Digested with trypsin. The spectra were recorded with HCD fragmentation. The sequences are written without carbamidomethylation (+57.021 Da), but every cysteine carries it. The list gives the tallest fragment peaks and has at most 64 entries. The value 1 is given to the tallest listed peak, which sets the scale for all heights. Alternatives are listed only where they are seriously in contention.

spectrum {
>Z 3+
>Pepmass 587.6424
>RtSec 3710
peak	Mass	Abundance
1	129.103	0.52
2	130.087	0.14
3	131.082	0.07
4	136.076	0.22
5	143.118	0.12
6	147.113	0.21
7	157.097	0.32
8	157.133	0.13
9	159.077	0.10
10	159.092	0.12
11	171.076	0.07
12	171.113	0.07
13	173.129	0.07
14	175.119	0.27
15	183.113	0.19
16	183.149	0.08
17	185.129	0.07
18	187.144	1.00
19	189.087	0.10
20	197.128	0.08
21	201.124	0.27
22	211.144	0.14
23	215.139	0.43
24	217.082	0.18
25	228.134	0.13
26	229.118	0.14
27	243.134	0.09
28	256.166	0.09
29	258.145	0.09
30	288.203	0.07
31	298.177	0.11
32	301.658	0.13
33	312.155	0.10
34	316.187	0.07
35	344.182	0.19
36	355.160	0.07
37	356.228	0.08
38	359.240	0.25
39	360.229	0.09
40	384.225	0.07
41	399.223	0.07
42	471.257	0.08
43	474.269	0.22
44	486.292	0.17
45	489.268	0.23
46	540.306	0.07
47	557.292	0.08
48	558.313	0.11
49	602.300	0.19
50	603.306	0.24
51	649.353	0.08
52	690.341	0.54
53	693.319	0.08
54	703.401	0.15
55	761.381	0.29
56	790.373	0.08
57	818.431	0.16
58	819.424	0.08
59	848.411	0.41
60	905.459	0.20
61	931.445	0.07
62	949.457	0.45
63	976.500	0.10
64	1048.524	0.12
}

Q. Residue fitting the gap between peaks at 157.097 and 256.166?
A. With a residue mass of 99.068, valine (V) matches the gap of 99.069.

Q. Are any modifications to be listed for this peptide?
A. No, nothing to report.

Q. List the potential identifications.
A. GVVGALSEVTSASEDALR [very high]

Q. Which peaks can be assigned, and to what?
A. y1 at 175.119; y2 at 288.203; y3 at 359.240; y4 at 474.269; y5 at 603.306; y6 at 690.341; y7 at 761.381; y8 at 848.411; y9 at 949.457; y10 at 1048.524; b2 at 157.097; b3 at 256.166; b5 at 384.225; y9-H2O at 931.445; a2 at 129.103; a5 at 356.228; int(VGA) at 228.134

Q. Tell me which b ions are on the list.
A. b2, b3 and b5.

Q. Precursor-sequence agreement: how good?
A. m/z (calc) = 587.6390; error = +5.8 ppm.

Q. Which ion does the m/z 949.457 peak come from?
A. m/z 949.457 corresponds to y9, i.e. the last 9 residues (TSASEDALR), charge 1+.